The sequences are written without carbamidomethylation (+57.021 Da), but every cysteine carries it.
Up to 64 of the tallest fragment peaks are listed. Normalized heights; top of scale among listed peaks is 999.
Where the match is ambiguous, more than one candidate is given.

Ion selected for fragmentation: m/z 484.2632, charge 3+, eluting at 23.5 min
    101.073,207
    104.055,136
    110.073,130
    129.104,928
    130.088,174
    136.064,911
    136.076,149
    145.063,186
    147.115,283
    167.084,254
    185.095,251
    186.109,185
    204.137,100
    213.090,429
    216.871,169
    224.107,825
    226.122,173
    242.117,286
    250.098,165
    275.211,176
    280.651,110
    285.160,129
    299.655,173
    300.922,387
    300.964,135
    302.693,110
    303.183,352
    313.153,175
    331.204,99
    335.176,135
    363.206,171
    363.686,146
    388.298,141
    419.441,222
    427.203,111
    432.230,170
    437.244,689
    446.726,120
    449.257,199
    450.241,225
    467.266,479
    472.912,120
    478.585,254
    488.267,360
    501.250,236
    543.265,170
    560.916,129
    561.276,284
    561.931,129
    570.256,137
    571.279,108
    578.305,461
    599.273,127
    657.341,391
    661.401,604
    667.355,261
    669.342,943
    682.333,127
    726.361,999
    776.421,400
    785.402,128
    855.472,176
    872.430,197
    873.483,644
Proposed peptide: KAYSQPDGSEIKK, probability 99%
Modified residues: none | Precursor error: +14.7 ppm | Backbone bonds with an ion: 9 of 12 | Taxon: Brochothrix thermosphacta | Precursor neutral mass: 1449.768 Da | Residues whose order the peaks leave open: K1-Y3, S9-E10
Assignments: {"y1-H2O": 129.104, "y8++": 437.244, "y8": 873.483, "y6": 661.401, "b5": 578.305, "y7": 776.421, "b6-H2O": 657.341, "b5-NH3": 561.276, "y1": 147.115, "precursor-NH3+++": 478.585, "b4": 450.241, "Imm-Q": 101.073, "y8-H2O": 855.472, "y2": 275.211, "internal SQP": 313.153, "y1-NH3": 130.088, "b3": 363.206, "b4-H2O": 432.230, "Imm-Y": 136.076, "y3": 388.298, "internal PDGSEI": 599.273, "b5-H2O++": 280.651, "y5++": 302.693, "y6++": 331.204}

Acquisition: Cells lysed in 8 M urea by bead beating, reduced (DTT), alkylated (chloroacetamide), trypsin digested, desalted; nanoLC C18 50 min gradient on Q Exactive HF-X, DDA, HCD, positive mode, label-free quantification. Recorded for this sample: material: bacterial cells; medium: meat simulation medium; time: exponential growth phase. The peptides come from proteins digested with trypsin. Instrument: Q Exactive HF-X, HCD.